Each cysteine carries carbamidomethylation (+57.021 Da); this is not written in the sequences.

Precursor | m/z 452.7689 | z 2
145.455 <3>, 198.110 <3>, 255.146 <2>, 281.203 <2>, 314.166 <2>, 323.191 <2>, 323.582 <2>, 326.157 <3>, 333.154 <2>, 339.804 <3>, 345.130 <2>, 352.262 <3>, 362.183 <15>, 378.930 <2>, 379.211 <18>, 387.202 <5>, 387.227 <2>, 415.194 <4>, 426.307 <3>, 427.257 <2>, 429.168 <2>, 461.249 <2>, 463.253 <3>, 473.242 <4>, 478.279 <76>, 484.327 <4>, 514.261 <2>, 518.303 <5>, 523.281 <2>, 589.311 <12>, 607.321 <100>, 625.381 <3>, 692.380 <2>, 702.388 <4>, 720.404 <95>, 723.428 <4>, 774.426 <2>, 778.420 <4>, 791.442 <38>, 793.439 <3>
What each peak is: 379.21 is y3+ +GFR; 478.28 is y4+ +V; 607.32 is y5+ +E; 720.40 is y6+ +I; 791.44 is y7+ +A; 427.26 is b4+; 362.18 is y3-NH3+; 461.25 is y4-NH3+; 589.31 is y5-H2O+; 702.39 is y6-H2O+
Rank 1: LAIEVGFR
ID confidence: firm, 99%
Modified residues: none
Elemental formula: C42H69N11O11
Intensity explained: 82%
Backbone bonds with an ion: 5 of 7
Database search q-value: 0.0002

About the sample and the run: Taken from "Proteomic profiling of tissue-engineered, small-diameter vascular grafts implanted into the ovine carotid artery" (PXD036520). The sample originates from Ovis aries. Digestion was done with trypsin. The instrument was timsTOF Pro.